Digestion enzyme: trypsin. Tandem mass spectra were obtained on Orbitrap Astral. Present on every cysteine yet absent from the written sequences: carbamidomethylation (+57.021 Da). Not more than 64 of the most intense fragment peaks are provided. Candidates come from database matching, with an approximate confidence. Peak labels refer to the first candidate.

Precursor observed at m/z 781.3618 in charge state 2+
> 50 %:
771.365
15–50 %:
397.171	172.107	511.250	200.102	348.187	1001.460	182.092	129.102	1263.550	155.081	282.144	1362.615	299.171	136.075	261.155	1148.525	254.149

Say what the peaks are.
261.155 y2
348.187 y3
511.250 y4
771.365 y6
1001.460 y8
1148.525 y9
1263.550 y10
1362.615 y11
200.102 b2
299.171 b3
129.102 y1-H2O
182.092 b2-H2O
282.144 b3-NH3
397.171 b4-NH3
172.107 a2
136.075 immonium Y

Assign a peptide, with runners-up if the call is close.
- QAVDFTEPYYSNK (prob. 99%)